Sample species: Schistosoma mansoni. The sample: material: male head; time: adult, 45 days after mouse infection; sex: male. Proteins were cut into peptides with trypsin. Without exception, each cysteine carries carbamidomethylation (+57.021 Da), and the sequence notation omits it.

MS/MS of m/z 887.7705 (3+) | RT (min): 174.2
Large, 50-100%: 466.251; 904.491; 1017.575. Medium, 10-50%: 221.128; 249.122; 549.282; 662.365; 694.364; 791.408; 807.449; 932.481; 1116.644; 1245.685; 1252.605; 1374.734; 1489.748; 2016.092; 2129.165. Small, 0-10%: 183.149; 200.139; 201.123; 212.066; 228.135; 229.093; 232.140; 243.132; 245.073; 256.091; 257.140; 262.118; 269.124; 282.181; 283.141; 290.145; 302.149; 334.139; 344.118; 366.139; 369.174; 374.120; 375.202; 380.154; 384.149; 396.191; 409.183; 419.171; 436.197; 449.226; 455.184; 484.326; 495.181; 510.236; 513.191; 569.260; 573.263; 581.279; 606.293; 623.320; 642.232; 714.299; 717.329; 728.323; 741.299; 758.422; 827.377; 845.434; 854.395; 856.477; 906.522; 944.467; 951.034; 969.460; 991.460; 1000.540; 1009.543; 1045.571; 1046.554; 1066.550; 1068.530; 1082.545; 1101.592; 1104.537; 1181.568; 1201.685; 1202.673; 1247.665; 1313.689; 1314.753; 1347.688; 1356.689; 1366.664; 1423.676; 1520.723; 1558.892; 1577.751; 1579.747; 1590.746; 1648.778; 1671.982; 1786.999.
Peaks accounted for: 466.251 = y4; 221.128 = a2; 249.122 = b2; 807.449 = y7; 1252.605 = y11; 694.364 = y6; 1520.723 = y14; 1066.550 = y9; 581.279 = y5; 1577.751 = y15; 1181.568 = y10; 269.124 = int(PGN); 1648.778 = y16; 906.522 = y8; 510.236 = b4; 623.320 = b5; 232.140 = y2; 1366.664 = y12; 449.226 = y4-NH3; 396.191 = b3; 854.395 = b7-NH3; 1423.676 = y13; 606.293 = b5-NH3; 375.202 = int(FNI); 283.141 = int(AGPG)
Shortlist: {"TFFNIFTAAAGPGNADCVILDPHGR": 0.99}
Theoretical neutral mass: 2660.2806 Da | Precursor error: +3.4 ppm | Explained intensity: 30% | Measured neutral mass: 2660.290 Da | Order not shown by the fragments: T1-F2, F6-A9, P22-H23, G24-R25